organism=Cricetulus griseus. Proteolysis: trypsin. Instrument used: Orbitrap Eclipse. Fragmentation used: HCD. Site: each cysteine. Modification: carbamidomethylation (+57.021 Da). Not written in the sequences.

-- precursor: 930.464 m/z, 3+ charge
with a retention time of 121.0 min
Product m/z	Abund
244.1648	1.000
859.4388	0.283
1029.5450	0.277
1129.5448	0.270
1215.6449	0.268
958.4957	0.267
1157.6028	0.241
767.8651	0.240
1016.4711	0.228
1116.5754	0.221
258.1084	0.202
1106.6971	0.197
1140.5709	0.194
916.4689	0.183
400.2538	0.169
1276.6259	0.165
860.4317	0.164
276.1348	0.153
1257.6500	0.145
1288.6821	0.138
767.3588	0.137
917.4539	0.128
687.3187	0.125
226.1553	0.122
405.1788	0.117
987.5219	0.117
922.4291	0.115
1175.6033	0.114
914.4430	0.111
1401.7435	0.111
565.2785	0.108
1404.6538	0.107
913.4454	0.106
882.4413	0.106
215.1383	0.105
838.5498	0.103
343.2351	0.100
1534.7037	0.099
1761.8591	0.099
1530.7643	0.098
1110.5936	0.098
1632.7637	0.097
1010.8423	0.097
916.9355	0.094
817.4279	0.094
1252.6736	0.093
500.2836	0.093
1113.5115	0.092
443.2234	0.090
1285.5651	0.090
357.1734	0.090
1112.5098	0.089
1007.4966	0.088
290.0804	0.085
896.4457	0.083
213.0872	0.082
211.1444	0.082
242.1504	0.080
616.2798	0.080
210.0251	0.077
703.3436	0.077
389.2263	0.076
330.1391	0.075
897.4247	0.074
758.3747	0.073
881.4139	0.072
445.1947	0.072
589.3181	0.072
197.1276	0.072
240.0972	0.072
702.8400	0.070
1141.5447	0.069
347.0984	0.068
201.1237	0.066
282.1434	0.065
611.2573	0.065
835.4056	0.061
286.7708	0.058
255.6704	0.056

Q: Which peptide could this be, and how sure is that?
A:
- NSQLDKNSEIFQEVQAVCDALGVPK, very high, 99%

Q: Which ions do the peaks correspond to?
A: 244.1648 = y(2) | 343.2351 = y(3) | 400.2538 = y(4) | 859.4388 = y(8) | 958.4957 = y(9) | 1029.5450 = y(10) | 1157.6028 = y(11) | 1116.5754 = y(20)(2+) | 330.1391 = b(3) | 443.2234 = b(4) | 1016.4711 = b(9) | 1129.5448 = b(10) | 565.2785 = b(10)(2+) | 1276.6259 = b(11) | 1404.6538 = b(12) | 702.8400 = b(12)(2+) | 767.3588 = b(13)(2+) | 1632.7637 = b(14) | 226.1553 = y(2)-H2O | 1140.5709 = y(11)-NH3 | 1112.5098 = b(10)-NH3 | 197.1276 = internal VP | 240.0972 = internal QE-H2O | 242.1504 = internal QL | 258.1084 = internal QE | 276.1348 = internal FQ | 347.0984 = internal CDA | 357.1734 = internal QLD | 405.1788 = internal FQE | 703.3436 = b(12)(2+)+i | 767.8651 = b(13)(2+)+i | 1113.5115 = b(10)-NH3+i

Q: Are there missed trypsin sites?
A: n = 1; after K6.

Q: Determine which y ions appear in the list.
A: y2, y3, y4, y8, y9, y10, y11 and y20.

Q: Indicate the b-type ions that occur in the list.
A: b3, b4, b9, b10, b11, b12, b13 and b14.